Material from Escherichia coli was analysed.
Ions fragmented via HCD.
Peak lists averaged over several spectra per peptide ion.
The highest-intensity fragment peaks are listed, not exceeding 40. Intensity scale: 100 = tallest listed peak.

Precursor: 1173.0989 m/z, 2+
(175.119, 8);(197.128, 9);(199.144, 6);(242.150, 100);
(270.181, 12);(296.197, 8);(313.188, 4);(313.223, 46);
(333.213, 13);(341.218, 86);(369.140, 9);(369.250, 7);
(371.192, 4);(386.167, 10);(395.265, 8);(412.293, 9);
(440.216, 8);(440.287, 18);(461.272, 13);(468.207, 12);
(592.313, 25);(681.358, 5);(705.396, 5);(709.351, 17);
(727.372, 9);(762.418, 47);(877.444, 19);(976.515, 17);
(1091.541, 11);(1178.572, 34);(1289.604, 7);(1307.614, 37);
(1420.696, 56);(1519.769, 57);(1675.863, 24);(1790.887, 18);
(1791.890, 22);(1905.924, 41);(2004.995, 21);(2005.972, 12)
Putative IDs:
  VAAVVN(+0.98)N(+0.98)GVVLESDVDGLMQSVK | almost certain, 99%
Cleavages seen: 17 of 22
Source protein: Chaperone SurA (surA, P0ABZ6)
Position in protein: 28-50
Fragment ions:
ion	m/z
internal VV	199.144
b3	242.150
internal AVV	270.181
a4	313.223
y3	333.213
b4	341.218
internal GVVL	369.250
internal N(+0.98)GVV	371.192
a5	412.293
b5	440.287
y4	461.272
y5	592.313
y6	705.396
b8-H2O	709.351
y7	762.418
y8	877.444
y9	976.515
y10	1091.541
y11	1178.572
y12-H2O	1289.604
y12	1307.614
y13	1420.696
y14	1519.769
y16	1675.863
y17	1790.887
y17 M+1	1791.890
y18	1905.924
y19	2004.995
y19 M+1	2005.972